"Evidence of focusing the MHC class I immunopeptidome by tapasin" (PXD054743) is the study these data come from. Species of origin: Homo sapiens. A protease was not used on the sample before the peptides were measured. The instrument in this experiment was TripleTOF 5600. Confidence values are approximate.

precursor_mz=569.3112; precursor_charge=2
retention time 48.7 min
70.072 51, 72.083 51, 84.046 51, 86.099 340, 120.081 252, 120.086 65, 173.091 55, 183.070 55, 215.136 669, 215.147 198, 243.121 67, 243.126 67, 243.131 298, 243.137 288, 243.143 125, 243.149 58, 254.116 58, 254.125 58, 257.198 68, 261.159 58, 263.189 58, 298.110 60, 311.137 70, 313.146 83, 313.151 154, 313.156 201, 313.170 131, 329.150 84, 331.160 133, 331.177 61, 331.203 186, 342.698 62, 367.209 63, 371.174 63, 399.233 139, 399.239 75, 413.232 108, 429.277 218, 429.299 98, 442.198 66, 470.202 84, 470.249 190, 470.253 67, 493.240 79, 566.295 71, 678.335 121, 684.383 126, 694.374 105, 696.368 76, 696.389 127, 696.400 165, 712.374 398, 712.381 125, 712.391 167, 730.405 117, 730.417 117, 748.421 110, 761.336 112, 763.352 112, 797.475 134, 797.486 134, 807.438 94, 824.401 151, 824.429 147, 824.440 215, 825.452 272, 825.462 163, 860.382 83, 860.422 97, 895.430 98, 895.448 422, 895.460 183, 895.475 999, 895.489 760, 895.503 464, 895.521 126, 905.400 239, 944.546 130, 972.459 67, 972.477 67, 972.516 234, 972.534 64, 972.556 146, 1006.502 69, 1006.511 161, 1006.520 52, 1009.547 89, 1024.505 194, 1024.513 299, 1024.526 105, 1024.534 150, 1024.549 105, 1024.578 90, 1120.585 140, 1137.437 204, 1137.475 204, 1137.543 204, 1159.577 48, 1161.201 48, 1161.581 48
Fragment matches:
m/z 313.156: y2
m/z 696.389: y5
m/z 824.440: y6
m/z 895.475: y7
m/z 1024.526: y8
m/z 243.131: b2
m/z 712.374: b6
m/z 825.462: b7
m/z 413.232: b7^2
m/z 972.534: b8
m/z 1006.511: y8-H2O
m/z 694.374: b6-H2O
m/z 807.438: b7-H2O
m/z 215.136: a2
m/z 684.383: a6
m/z 470.249: int. AQNR
m/z 84.046: immonium E-H2O
m/z 86.099: immonium L/I
m/z 120.081: immonium F
Suggested sequence: LEAQNRIFF
Confidence: 0.99
Precursor mass error: +8.8 ppm
Matched intensity: 31%
Bond coverage: 7 of 8
Protein's organism: Homo sapiens
Measured neutral mass: 1136.608 Da